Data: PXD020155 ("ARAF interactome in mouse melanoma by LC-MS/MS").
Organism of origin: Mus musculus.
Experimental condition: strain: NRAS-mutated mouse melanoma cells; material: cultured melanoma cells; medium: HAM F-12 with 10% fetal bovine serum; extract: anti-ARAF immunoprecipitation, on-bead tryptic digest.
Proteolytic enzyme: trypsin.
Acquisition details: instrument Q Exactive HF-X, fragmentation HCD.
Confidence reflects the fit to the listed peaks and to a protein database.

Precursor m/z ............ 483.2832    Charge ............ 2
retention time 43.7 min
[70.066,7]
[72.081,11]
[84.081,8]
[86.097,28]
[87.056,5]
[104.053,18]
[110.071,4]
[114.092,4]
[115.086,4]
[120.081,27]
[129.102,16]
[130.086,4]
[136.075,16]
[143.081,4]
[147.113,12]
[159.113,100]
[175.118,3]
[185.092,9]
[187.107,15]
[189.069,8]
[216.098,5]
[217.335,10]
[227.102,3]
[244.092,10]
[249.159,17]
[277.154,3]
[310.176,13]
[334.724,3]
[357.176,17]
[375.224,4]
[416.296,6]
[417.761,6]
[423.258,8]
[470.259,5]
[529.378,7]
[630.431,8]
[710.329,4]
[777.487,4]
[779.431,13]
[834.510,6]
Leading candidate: MGFTILRK
ID confidence: 99%
Formula: C44H76N12O10S | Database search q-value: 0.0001 | From protein: Rho GTPase-activating protein 10 (Arhgap10, Q6Y5D8)
Peak annotations: immonium K-NH3 84.081, immonium L/I 86.097, immonium M 104.053, immonium F 120.081, y1-H2O 129.102, y1-NH3 130.086, y1 147.113, b2 189.069, y3 416.296, y7++ 417.761, y4 529.378, y5 630.431, y6 777.487, y7 834.510